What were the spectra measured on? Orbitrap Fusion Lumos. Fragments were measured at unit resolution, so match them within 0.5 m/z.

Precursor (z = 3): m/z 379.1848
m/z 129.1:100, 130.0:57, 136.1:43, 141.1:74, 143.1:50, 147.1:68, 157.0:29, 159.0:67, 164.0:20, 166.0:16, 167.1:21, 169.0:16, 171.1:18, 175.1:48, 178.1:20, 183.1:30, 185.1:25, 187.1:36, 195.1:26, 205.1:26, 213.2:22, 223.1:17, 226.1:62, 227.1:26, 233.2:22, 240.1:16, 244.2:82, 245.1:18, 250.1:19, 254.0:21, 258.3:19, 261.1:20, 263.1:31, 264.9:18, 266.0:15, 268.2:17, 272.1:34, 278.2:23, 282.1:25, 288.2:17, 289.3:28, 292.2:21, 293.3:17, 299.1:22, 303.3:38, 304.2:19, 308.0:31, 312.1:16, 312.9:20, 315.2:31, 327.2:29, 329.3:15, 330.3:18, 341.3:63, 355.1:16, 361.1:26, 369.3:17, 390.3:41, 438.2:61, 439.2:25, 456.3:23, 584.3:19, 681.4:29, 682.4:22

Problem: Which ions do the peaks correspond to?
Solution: 129.1 (y1-H2O) | 147.1 (y1) | 159.0 (a2) | 169.0 (b2-H2O) | 187.1 (b2) | 226.1 (y2-H2O) | 244.2 (y2) | 327.2 (y3-H3PO4) | 390.3 (y6^2) | 456.3 (y4-H3PO4)

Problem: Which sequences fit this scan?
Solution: GEVAPKET[Phospho]PK
Confidence: 99%
Not ruled out: nothing close

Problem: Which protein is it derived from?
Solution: MARCKS-related protein (Marcksl1, P28667), residues 78 to 87.

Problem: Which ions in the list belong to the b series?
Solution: b2.

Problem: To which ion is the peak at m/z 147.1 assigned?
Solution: For m/z 147.1, the assignment is y1: the last residue (K), charge 1+.